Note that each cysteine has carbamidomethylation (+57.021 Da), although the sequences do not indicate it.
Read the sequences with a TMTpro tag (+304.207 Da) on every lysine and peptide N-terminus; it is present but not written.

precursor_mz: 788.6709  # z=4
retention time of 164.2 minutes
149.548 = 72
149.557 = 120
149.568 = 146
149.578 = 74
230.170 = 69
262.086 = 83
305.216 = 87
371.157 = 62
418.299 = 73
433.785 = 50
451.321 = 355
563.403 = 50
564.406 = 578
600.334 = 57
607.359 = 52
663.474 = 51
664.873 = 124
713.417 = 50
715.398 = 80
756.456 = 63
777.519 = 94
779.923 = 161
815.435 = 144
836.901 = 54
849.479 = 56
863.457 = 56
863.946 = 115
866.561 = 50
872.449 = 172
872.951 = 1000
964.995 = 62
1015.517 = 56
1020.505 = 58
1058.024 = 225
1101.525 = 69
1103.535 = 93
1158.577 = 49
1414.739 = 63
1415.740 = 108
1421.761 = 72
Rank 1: EKPSYDTEADPSEGLM[Oxidation]NVLK [confident]
Error: -1.0 ppm
Cleavages seen: 13 of 19
Source protein: Calcyclin-binding protein (Cacybp, Q9CXW3)
Organism: Mus musculus
Measured neutral mass: 3150.654 Da
Residues whose order the peaks leave open: E1-K2, P3-Y5, P11-S12, E13-G14, L15-M16
Peaks accounted for: {"451.321": "y1", "564.406": "y2", "663.474": "y3", "777.519": "y4", "866.561": "b2", "433.785": "b2++", "607.359": "b5++", "664.873": "b6++", "715.398": "b7++", "779.923": "b8++", "815.435": "b9++", "872.951": "b10++", "964.995": "b12++", "1058.024": "b14++", "863.946": "b10-H2O++", "1020.505": "b13-H2O++", "262.086": "int M[Oxidation]N", "371.157": "int ADPS", "305.216": "intact tag"}

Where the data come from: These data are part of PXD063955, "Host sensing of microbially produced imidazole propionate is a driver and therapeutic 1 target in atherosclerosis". Sample origin: Mus musculus. Cleavage enzyme: trypsin. The spectra come from Orbitrap Fusion, and fragmentation was by HCD.